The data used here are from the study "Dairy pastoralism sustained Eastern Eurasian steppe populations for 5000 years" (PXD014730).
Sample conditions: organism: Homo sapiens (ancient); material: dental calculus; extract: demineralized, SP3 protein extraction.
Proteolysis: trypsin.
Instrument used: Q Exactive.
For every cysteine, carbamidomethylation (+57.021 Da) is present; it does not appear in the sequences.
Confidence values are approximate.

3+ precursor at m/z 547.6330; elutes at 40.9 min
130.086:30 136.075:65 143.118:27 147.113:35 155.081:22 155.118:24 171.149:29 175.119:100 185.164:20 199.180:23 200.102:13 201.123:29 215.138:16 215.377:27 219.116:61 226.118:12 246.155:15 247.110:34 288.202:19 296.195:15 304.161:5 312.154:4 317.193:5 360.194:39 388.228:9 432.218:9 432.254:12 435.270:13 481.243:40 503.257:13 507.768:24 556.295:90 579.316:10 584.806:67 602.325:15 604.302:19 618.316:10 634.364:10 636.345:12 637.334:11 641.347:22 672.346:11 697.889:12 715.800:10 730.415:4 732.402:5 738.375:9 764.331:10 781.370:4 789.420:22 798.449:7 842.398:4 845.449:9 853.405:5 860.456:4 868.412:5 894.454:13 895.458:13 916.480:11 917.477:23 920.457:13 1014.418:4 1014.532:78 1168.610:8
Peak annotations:
mz,ion
155.081,int. GP
175.119,y1+
219.116,a2+
226.118,int. PGA
246.155,y2+
247.110,b2+
296.195,b3-CH4SO+
317.193,y3+
360.194,b3+
507.768,y11++
556.295,y12++
584.806,y13++
604.302,y6+
641.347,y14++
697.889,y15++
732.402,y7+
789.420,y8+
860.456,y9+
917.477,y10+
1014.532,y11+
1168.610,y13+
Sequence: M(ox)VLLGPPGAGKGTQ(deam)AAR, 0.95
Modifications: oxidation on M1 and deamidation on Q14
Formula: C70H121N21O22S
Calculated mass: 1639.8716 Da
Explained intensity: 51%
Bonds covered: 13 of 16
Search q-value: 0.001
Measured neutral mass: 1639.877 Da